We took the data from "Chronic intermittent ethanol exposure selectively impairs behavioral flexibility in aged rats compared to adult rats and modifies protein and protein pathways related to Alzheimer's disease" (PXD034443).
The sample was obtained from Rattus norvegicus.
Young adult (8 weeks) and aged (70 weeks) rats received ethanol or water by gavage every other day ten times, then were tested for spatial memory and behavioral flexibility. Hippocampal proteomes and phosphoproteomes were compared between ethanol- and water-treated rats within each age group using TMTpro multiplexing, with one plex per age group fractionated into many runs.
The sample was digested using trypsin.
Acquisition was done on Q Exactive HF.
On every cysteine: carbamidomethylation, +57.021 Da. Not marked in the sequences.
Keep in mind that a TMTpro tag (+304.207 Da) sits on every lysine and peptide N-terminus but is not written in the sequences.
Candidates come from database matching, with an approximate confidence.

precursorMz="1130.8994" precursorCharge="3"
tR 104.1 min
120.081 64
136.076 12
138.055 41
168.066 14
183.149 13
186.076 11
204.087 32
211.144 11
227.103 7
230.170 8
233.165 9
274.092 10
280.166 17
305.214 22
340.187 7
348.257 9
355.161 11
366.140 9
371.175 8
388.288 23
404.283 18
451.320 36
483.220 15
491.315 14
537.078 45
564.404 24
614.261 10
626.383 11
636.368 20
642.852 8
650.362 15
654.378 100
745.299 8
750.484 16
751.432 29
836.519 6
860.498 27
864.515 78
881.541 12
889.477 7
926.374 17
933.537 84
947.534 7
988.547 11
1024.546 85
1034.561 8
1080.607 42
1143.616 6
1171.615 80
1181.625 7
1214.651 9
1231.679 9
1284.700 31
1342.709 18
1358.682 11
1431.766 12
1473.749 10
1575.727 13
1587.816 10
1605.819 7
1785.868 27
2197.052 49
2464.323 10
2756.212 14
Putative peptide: VSYPLCFIFSSPLGCKPEQQMMY [99%]
Modifications: only the fixed ones | Error: -1.6 ppm | Matched intensity: 57% | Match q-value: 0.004 | Observed mass: 3389.676 Da | Order taken from the database: P12-L13, G14-C15, P17-Y23
Peak labels:
120.081 64 = immonium F
136.076 12 = immonium Y
138.055 41 = ?
168.066 14 = ?
183.149 13 = internal-PL-CO
186.076 11 = ?
204.087 32 = ?
211.144 11 = internal-PL
227.103 7 = internal-PE
230.170 8 = ?
233.165 9 = ?
274.092 10 = ?
280.166 17 = ?
305.214 22 = intact tag
340.187 7 = ?
348.257 9 = ?
355.161 11 = internal-PEQ
366.140 9 = ?
371.175 8 = internal-PLC
388.288 23 = ?
404.283 18 = b1
451.320 36 = ?
483.220 15 = internal-PEQQ
491.315 14 = b2
537.078 45 = ?
564.404 24 = ?
614.261 10 = internal-PEQQM
626.383 11 = a3
636.368 20 = b3-H2O
642.852 8 = ?
650.362 15 = internal-GCK
654.378 100 = b3
745.299 8 = internal-PEQQMM
750.484 16 = ?
751.432 29 = b4
836.519 6 = a5
860.498 27 = internal-PLGCK
864.515 78 = b5
881.541 12 = ?
889.477 7 = ?
926.374 17 = y7
933.537 84 = ?
947.534 7 = ?
988.547 11 = ?
1024.546 85 = b6
1034.561 8 = ?
1080.607 42 = ?
1143.616 6 = a7
1171.615 80 = b7
1181.625 7 = ?
1214.651 9 = ?
1231.679 9 = ?
1284.700 31 = b8
1342.709 18 = ?
1358.682 11 = y8
1431.766 12 = b9
1473.749 10 = ?
1575.727 13 = y10
1587.816 10 = b11-H2O
1605.819 7 = b11
1785.868 27 = y12
2197.052 49 = ?
2464.323 10 = ?
2756.212 14 = ?